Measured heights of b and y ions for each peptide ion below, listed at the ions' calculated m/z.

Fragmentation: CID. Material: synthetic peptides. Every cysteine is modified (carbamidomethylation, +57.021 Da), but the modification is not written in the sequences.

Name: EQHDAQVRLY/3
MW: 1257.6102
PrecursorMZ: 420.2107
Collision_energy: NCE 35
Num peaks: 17
182.081 21 y1
275.671 9 y4++
291.119 10 b5++
295.165 8 y2
339.700 10 y5++
355.149 5 b6++
375.219 5 y6++
404.683 5 b7++
451.266 65 y3
482.733 2 b8++
501.262 3 y8++
539.275 12 b9++
550.335 100 y4
565.291 2 y9++
581.231 9 b5
678.393 5 y5
709.290 1 b6

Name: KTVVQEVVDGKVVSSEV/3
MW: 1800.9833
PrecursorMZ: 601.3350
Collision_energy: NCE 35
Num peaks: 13
421.193 13 y4
442.266 7 b8++
499.779 3 b9++
528.290 3 b10++
556.345 17 b5
592.338 17 b11++
641.872 7 b12++
691.406 37 b13++
734.922 13 b14++
778.438 10 b15++
784.456 3 b7
842.959 100 b16++
1018.542 3 y10

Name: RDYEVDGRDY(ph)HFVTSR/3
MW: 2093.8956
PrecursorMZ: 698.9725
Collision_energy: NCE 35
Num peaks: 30
262.151 2 y2
272.135 2 b2
363.199 4 y3
389.672 1 b6++
435.199 1 b3
462.267 4 y4
495.216 2 y7++
496.233 4 b8++
552.729 2 y8++
553.747 7 b9++
564.241 5 b4
609.336 4 y5
659.290 100 y10++
663.310 12 b5
675.262 5 b10++
716.804 3 y11++
743.791 4 b11++
746.394 2 y6
766.338 5 y12++
778.337 47 b6
817.325 7 b12++
835.358 3 b7
866.859 3 b13++
912.391 6 y14++
917.383 2 b14++
960.899 2 b15++
969.905 5 y15++
989.424 5 y7
991.459 2 b8
1104.451 3 y8

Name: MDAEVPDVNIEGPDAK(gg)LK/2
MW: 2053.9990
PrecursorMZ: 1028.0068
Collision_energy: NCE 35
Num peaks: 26
318.112 1 b3
447.154 6 b4
502.335 2 y3
546.223 11 b5
573.372 5 y4
649.359 1 y11++
755.399 33 y13++
758.303 3 b7
785.452 6 y6
804.933 12 y14++
842.473 22 y7
857.371 8 b8
869.455 2 y15++
904.973 9 y16++
954.954 3 b17++
962.487 1 y17++
971.414 20 b9
1084.600 12 y9
1198.643 24 y10
1213.541 5 b11
1270.562 2 b12
1297.711 7 y11
1412.738 2 y12
1482.642 2 b14
1509.791 100 y13
1608.859 3 y14

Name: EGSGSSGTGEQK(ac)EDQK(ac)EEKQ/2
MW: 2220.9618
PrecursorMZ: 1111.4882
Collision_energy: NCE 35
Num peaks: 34
404.214 15 y3
418.157 2 b5
533.257 21 y4
703.362 38 y5
760.311 19 b15++
780.363 6 y12++
831.421 43 y6
849.322 4 b10
859.397 72 y14++
902.913 59 y15++
946.448 100 y7
974.406 12 b18++
974.940 42 y17++
977.381 15 b11
1018.456 4 y18++
1038.454 46 b19++
1046.967 5 y19++
1075.490 47 y8
1147.486 17 b12
1245.596 32 y9
1276.529 19 b13
1373.654 20 y10
1391.556 5 b14
1502.697 11 y11
1519.614 7 b15
1559.718 52 y12
1660.766 6 y13
1689.720 24 b16
1717.787 4 y14
1804.820 8 y15
1818.762 8 b17
1891.852 5 y16
1947.805 28 b18
1948.873 5 y17

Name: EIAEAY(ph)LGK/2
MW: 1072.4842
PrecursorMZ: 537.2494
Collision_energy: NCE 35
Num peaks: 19
204.134 13 y2
243.134 13 b2
280.628 2 y4++
314.171 5 b3
316.146 1 y5++
317.218 25 y3
380.667 5 y6++
416.186 82 y7++
443.214 9 b4
472.728 19 y8++
514.251 35 b5
560.248 49 y4
631.285 100 y5
757.280 26 b6
760.328 32 y6
831.365 63 y7
870.365 4 b7
927.386 14 b8
944.449 6 y8

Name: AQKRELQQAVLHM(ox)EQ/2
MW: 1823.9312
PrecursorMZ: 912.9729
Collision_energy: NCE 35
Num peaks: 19
423.154 11 y3
560.213 37 y4
633.370 5 b11++
673.297 32 y5
701.899 68 b12++
726.426 11 b6
749.378 5 y12++
772.366 11 y6
775.417 42 b13++
813.425 11 y13++
839.938 84 b14++
843.403 11 y7
854.484 21 b7
877.454 5 y14++
982.543 16 b8
1053.580 21 b9
1152.648 100 b10
1265.732 84 b11
1402.791 21 b12

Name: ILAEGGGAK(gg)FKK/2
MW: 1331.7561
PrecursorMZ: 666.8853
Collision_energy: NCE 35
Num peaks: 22
227.175 9 b2
275.208 2 y2
298.213 6 b3
396.740 1 y6++
422.276 6 y3
425.251 2 y7++
427.255 4 b4
453.761 17 y8++
456.251 1 b9++
518.283 15 y9++
553.801 100 y10++
593.833 2 b11++
610.343 52 y11++
735.451 5 y5
792.473 8 y6
849.494 15 y7
906.516 49 y8
911.495 6 b9
1035.558 16 y9
1058.563 6 b10
1106.595 32 y10
1186.658 6 b11

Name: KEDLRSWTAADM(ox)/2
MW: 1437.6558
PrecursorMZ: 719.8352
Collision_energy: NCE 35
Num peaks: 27
258.145 2 b2
281.080 4 y2
352.117 3 y3
373.172 7 b3
423.154 4 y4
458.238 1 b7++
486.256 3 b4
508.762 2 b8++
524.202 5 y5
533.753 1 y9++
544.280 4 b9++
579.799 12 b10++
591.266 3 y10++
637.312 100 b11++
642.357 6 b5
655.788 8 y11++
710.281 39 y6
797.313 2 y7
915.468 9 b7
953.415 4 y8
1016.516 6 b8
1066.499 11 y9
1087.553 9 b9
1158.590 9 b10
1181.526 5 y10
1273.617 7 b11
1310.568 4 y11

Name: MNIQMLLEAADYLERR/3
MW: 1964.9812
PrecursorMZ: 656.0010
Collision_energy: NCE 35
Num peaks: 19
246.091 11 b2
331.220 3 y2
359.175 7 b3
368.709 2 y5++
426.222 2 y6++
460.263 1 y3
487.233 2 b4
497.259 4 y8++
561.781 4 y9++
618.274 13 b5
674.865 24 y11++
731.358 1 b6
736.410 3 y5
740.385 53 y12++
804.414 71 y13++
851.437 2 y6
860.956 100 y14++
896.442 3 b15++
917.978 45 y15++

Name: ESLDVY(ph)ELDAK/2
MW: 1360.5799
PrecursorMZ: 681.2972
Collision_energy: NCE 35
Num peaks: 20
218.150 4 y2
330.166 1 b3
333.177 9 y3
445.193 2 b4
446.261 6 y4
459.204 3 y7++
516.718 21 y8++
544.261 5 b5
573.260 20 y9++
575.304 14 y5
616.776 3 y10++
787.291 1 b6
818.333 100 y6
916.334 1 b7
917.402 26 y7
1029.418 1 b8
1032.429 30 y8
1144.445 3 b9
1145.513 5 y9
1215.482 2 b10

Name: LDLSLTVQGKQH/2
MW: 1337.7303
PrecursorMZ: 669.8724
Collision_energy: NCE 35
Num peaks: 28
229.118 5 b2
284.135 7 y2
342.202 8 b3
348.693 1 y6++
399.217 7 y7++
412.230 9 y3
429.234 11 b4
455.759 7 y8++
469.252 33 y4
499.275 21 y9++
528.308 3 b10++
542.318 15 b5
555.817 100 y10++
592.338 9 b11++
597.310 26 y5
613.330 33 y11++
643.366 20 b6
696.379 37 y6
742.435 13 b7
797.426 71 y7
870.493 8 b8
910.510 22 y8
927.515 3 b9
997.543 21 y9
1055.609 7 b10
1110.627 13 y10
1183.668 26 b11
1225.654 2 y11

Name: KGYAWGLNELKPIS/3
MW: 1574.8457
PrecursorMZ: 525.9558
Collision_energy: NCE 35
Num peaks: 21
316.187 5 y3
388.708 3 b7++
400.729 10 y7++
420.224 2 b4
444.282 10 y4
445.730 6 b8++
485.782 2 y9++
510.251 24 b9++
557.366 15 y5
566.793 6 b10++
606.303 4 b5
630.840 8 b11++
663.325 6 b6
679.367 3 b12++
686.408 5 y6
735.909 100 b13++
776.409 10 b7
800.451 4 y7
890.452 2 b8
1019.495 2 b9
1132.579 3 b10

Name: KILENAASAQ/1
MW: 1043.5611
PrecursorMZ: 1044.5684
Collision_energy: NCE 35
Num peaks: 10
484.313 3 b4
561.263 3 y6
598.356 3 b5
669.393 11 b6
690.305 2 y7
740.430 28 b7
803.389 4 y8
827.462 27 b8
898.499 100 b9
916.473 6 y9